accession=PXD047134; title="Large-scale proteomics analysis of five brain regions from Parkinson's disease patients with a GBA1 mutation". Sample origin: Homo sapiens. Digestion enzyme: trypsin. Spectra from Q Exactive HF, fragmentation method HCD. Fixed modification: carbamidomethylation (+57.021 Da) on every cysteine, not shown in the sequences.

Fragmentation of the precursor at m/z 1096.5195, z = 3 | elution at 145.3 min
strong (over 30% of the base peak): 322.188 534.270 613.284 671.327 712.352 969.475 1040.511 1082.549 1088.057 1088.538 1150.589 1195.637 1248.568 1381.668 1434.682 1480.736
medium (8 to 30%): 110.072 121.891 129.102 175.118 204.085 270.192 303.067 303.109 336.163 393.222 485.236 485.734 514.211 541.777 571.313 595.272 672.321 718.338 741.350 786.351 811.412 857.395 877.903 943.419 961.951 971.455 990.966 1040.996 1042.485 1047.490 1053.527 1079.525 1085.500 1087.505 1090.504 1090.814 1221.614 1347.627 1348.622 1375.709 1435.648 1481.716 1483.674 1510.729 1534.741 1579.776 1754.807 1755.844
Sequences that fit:
1. LRPSGDDVELIGEEEDVSVYDIADHPDFR	secure
Molecular formula: C142H215N37O53
Precursor mass error: +3.1 ppm
Backbone bonds with an ion: 18 of 28
From protein: (E3-independent) E2 ubiquitin-conjugating enzyme (UBE2O, Q9C0C9)
Position in protein: 624-652
Taxon: Homo sapiens
Measured neutral mass: 3286.537 Da
Order not fixed by the main ion series: L1-R2, P3-D7, V8-E9, G12-E14, E15-D16, P26-D27
Fragment matches: {"y1": 175.118, "y2": 322.188, "y4": 534.270, "y5": 671.327, "y5^2": 336.163, "y6": 786.351, "y7": 857.395, "y8^2": 485.734, "y9": 1085.500, "y10": 1248.568, "y11": 1347.627, "y12": 1434.682, "b2": 270.192, "b7": 741.350, "b9": 969.475, "b9^2": 485.236, "b10": 1082.549, "b10^2": 541.777, "b11": 1195.637, "b14": 1510.729, "b16": 1754.807, "b16^2": 877.903, "b27^2": 1483.674, "b18-H2O^2": 961.951, "precursor-H2O^3": 1090.504, "imm H": 110.072, "y11+i": 1348.622}
Likely co-fragmented peptide: VPADTEVVCAPPTAYIDFAR (2+, m/z 1096.54): y3 393.222, b6 613.284, b7 712.352, b9 971.455, b10 1042.485, y10 1150.589